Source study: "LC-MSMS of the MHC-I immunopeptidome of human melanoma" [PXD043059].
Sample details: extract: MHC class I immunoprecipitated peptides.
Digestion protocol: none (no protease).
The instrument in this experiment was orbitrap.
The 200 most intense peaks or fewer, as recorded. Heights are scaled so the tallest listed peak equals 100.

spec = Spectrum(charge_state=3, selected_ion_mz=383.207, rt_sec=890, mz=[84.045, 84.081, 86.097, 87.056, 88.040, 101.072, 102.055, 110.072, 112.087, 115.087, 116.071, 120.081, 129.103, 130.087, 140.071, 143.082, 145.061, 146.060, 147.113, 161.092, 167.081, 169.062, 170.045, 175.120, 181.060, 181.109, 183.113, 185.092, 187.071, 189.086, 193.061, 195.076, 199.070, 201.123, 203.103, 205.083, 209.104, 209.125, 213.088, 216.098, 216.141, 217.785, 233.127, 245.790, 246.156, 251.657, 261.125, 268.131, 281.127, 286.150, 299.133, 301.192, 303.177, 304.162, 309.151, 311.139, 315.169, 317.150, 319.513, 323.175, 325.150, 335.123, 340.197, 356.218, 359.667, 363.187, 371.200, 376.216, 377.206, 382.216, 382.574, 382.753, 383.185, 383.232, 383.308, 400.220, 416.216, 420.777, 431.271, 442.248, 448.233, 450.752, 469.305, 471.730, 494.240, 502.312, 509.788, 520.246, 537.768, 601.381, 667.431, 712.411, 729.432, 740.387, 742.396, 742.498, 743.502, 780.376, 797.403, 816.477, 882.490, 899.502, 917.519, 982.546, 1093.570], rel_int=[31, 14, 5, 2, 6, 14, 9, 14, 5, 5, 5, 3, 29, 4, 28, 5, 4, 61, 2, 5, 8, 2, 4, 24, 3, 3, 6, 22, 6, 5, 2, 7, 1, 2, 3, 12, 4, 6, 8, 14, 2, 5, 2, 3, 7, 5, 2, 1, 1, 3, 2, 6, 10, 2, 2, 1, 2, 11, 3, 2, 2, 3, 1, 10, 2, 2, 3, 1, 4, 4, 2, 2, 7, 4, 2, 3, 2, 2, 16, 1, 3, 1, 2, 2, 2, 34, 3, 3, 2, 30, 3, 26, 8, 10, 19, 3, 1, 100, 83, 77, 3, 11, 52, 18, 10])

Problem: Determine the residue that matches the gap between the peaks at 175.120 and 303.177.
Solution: Gap 128.057: glutamine (Q), residue mass 128.059.

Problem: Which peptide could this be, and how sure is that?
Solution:
  ETTSQVAKQR (confidence 0.99)

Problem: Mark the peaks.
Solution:
m/z 84.045: imm(E-H2O)
m/z 84.081: imm(K-NH3)
m/z 101.072: imm(Q)
m/z 102.055: a1
m/z 112.087: imm(R-NH3)
m/z 175.120: y1
m/z 203.103: a2
m/z 213.088: b2-H2O
m/z 216.141: y3 2+
m/z 251.657: y4 2+
m/z 286.150: y2-NH3
m/z 301.192: y5 2+
m/z 303.177: y2
m/z 315.169: int(SQV)
m/z 377.206: p-H2O 3+
m/z 400.220: y7-NH3 2+
m/z 416.216: int(TSQV)
m/z 431.271: y3
m/z 450.752: y8-NH3 2+
m/z 502.312: y4
m/z 509.788: y9 2+
m/z 601.381: y5
m/z 712.411: y6-NH3
m/z 729.432: y6
m/z 816.477: y7
m/z 899.502: y8-H2O
m/z 917.519: y8

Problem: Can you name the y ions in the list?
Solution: y1, y2, y3, y4, y5, y6, y7, y8 and y9.

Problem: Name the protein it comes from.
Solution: Regulatory factor X-associated protein (RFXAP, O00287), residues 148 to 157.